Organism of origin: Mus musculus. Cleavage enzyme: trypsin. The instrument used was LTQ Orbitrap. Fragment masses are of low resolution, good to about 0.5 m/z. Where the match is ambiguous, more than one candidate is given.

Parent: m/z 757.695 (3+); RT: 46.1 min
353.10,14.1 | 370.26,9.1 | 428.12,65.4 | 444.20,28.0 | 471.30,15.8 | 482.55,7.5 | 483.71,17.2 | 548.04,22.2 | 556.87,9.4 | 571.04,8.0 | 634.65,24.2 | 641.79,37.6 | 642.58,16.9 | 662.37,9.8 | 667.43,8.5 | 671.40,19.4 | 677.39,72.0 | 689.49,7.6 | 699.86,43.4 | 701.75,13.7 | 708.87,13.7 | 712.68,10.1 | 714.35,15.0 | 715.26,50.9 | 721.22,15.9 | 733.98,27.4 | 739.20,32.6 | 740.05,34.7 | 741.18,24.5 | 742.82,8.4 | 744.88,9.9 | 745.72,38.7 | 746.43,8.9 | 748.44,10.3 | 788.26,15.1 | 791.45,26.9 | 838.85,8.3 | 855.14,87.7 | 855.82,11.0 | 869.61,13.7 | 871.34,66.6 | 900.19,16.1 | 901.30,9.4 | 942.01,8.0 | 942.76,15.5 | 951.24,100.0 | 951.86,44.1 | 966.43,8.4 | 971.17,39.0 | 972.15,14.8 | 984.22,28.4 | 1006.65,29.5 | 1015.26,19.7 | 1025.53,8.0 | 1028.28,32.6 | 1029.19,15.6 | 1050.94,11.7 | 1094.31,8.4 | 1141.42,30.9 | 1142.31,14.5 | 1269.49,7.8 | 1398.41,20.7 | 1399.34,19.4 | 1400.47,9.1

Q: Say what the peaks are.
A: {"y4": 444.20, "y8": 855.14, "y9 +E": 984.22, "y10^2+ +Q": 556.87, "y12^2+ +GL": 641.79, "y14^2+ +LA": 733.98, "y15^2+ +D": 791.45, "y16^2+ +C[+57.0215]": 871.34, "y17^2+ +C[+57.0215]": 951.24, "y17^3+": 634.65, "y18^2+ +Q": 1015.26, "y19^3+ +L": 715.26, "b12^2+": 708.87, "b7-18": 900.19, "b8-18": 971.17, "b9-18": 1028.28, "b10-18^2+": 571.04, "b11-18": 1269.49, "b12-18": 1398.41, "b12-18^2+": 699.86, "b19-18^2+": 1050.94, "y12^3+ or y8^2+": 428.12, "y13^2+ or y18^3+": 677.39, "b7-18 isotope": 901.30, "b8-18 isotope": 972.15, "b9-18 isotope": 1029.19, "b12-18 isotope": 1399.34}

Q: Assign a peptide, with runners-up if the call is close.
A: QLQC[+57.0215]C[+57.0215]DLAGLQEPGEQPGHK[+6.0201], probability 99%

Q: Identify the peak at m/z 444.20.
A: You are looking at y4 at m/z 444.20, which corresponds to the last 4 residues (PGHK), charge 1+.

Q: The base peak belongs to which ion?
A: The peak at m/z 951.24 belongs to y17^2+, i.e. the last 17 residues (CCDLAGLQEPGEQPGHK), charge 2+.